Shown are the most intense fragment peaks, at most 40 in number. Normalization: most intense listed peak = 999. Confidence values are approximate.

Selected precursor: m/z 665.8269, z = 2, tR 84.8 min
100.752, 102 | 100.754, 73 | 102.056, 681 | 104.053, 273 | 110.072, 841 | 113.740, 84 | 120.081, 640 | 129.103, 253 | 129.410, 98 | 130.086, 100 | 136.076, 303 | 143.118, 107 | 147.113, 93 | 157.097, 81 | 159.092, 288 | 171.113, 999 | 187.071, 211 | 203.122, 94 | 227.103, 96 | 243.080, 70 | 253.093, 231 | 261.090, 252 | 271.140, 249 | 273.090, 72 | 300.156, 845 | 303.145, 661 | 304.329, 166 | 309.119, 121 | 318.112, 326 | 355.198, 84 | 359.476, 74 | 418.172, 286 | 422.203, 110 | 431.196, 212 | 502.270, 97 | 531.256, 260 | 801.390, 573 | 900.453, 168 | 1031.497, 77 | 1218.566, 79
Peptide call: LGEMVGNVIDHF
Conf.: 0.99
Other candidates: n/a
Modifications: none
Chemical formula: C59H91N15O18S
Monoisotopic mass: 1329.6387 Da
Error: +0.4 ppm
Matched intensity: 80%
Bond coverage: 7 of 11
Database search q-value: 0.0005
Observed mass: 1329.639 Da
Stretches of unproven order: L1-G2, G6-V8, H11-F12
Assigned peaks: 303.15 y(2), 418.17 y(3), 531.26 y(4), 801.39 y(7), 900.45 y(8), 1031.50 y(9), 171.11 b(2), 300.16 b(3), 431.20 b(4), 143.12 a(2), 129.10 internal VG-CO, 157.10 internal VG, 187.07 internal GE, 243.08 internal EM-H2O, 253.09 internal DH, 261.09 internal EM, 271.14 internal VGN, 318.11 internal GEM, 102.06 E immonium, 104.05 M immonium, 110.07 H immonium, 120.08 F immonium

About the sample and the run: The sample was digested using trypsin. Data acquired on Q Exactive.